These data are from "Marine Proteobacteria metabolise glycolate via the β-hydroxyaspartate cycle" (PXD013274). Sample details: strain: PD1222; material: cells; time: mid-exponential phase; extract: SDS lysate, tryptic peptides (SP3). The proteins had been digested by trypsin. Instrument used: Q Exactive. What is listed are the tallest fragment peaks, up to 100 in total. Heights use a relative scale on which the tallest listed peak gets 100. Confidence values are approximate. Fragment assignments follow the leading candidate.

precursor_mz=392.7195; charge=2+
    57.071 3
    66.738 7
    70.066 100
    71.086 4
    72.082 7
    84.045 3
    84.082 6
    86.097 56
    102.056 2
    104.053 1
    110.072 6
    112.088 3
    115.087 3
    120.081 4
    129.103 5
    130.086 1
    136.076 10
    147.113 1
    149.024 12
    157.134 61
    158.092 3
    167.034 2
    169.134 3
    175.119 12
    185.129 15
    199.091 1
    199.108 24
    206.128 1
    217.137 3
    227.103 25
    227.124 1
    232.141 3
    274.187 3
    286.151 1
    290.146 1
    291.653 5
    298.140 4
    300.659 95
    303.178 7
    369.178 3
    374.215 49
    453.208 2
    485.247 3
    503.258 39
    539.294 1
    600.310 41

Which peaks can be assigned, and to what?
175.119 = y1+ +R; 232.141 = y2+ +G; 303.178 = y3+ +A; 374.215 = y4+ +A; 503.258 = y5+ +E; 600.310 = y6+ +P; 300.659 = y6++; 185.129 = b2+ +AL; 158.092 = y1-NH3+; 286.151 = y3-NH3+; 485.247 = y5-H2O+; 291.653 = y6-H2O++; 157.134 = a2+; 199.108 = int(PE-CO); 227.103 = int(PE); 298.140 = int(PEA); 369.178 = int(PEAA); 70.066 = Imm-P; 84.045 = Imm-E-H2O; 86.097 = Imm-L/I; 102.056 = Imm-E; 112.088 = Imm-R-NH3

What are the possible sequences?
ALPEAAGR
Estimated confidence: 0.99

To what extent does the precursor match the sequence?
Computed m/z 392.7192, giving +0.7 ppm error.

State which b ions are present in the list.
b2.

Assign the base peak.
The ion Imm-P gives the peak at m/z 70.066; it corresponds to the immonium ion of proline.

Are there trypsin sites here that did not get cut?
No, none.